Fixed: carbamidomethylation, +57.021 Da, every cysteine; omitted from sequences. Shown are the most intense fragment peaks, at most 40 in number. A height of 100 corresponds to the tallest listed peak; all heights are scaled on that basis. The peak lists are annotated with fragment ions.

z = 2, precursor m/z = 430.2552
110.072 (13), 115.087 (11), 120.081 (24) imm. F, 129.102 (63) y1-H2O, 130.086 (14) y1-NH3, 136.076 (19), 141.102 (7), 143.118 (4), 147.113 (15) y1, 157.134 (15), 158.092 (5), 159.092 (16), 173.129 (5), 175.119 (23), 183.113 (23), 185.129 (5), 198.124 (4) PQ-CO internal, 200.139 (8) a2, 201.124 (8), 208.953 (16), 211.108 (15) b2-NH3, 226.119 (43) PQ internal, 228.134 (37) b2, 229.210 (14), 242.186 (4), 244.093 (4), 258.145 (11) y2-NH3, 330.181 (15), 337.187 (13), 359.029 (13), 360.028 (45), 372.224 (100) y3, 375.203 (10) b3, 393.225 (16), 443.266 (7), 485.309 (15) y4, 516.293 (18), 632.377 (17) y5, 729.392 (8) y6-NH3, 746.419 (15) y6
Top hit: LNFLPQK, 95%
Modifications: none | Calculated monoisotopic mass: 858.4963 Da | Backbone bonds with an ion: 5 of 6 | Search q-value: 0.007 | Source protein: Ribosome biogenesis protein BOP1 (Bop1, P97452) | Residues: 326-332 | Organism: Mus musculus | Neutral mass: 858.496 Da | Residues whose order the peaks leave open: P5-Q6

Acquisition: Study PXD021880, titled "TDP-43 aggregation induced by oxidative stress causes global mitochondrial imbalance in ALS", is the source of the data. Source organism: Mus musculus. The proteins were cleaved with trypsin. Instrument for these spectra: Q Exactive HF. Charge deconvolution was applied to those fragments whose charge was readable.